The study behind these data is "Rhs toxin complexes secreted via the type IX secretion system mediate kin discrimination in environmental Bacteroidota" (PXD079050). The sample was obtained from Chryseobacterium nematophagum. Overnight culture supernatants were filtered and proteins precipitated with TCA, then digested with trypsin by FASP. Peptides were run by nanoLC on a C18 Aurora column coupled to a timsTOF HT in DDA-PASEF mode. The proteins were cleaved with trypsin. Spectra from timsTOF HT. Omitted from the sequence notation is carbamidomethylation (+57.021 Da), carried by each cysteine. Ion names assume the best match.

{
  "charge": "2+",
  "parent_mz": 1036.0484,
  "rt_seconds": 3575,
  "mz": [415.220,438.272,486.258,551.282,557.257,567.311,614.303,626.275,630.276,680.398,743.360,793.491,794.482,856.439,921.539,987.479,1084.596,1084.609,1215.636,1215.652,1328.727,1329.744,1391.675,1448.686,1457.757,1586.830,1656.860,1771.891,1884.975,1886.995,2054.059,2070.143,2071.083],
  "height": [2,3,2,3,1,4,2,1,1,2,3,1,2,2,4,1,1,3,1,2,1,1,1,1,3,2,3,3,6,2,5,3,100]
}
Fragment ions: 438.272 is y3 | 567.311 is y4 | 680.398 is y5 | 793.491 is y6 | 921.539 is y7 | 1084.609 is y8 | 1215.636 is y9 | 1328.727 is y10 | 1457.757 is y11 | 1656.860 is y13 | 1771.891 is y14 | 1884.975 is y15 | 415.220 is b4 | 486.258 is b5 | 614.303 is b6 | 743.360 is b7 | 856.439 is b8 | 987.479 is b9 | 1391.675 is b12 | 2071.083 is parent
Rank 1: SVIDAQQ[+0.9840]LMYQLLEYKK
Probability correct: 95%
Modifications: deamidation on Q7; Molecular formula: C94H151N21O29S; Calculated mass: 2070.0707 Da; Bond coverage: 13 of 16; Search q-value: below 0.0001; Protein: Triosephosphate isomerase (tpiA, A0A3M7L7U7); Species: Chryseobacterium nematophagum; Order not shown by the fragments: S1-V2, Y15-K17